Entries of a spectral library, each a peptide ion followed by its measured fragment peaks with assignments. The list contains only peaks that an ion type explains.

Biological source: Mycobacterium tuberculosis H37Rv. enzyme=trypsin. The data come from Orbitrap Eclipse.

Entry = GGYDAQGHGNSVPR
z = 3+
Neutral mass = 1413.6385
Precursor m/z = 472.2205
136.076 : 100% "Imm-Y";
175.119 : 14% "y1";
251.104 : 7% "int. YD-CO";
255.146 : 9% "y2-NH3";
272.172 : 21% "y2";
279.099 : 9% "int. YD";
383.702 : 17% "y7++";
412.214 : 16% "y8++";
467.239 : 9% "y9-H2O++";
467.733 : 20% "y9-NH3++";
476.244 : 7% "y9++";
511.762 : 23% "y10++";
560.270 : 10% "y11-H2O++";
560.766 : 12% "y11-NH3++";
569.276 : 49% "y11++";
572.316 : 9% "y5";
629.340 : 38% "y6";
766.398 : 11% "y7";
823.418 : 28% "y8"
$$$$
How sure: 99%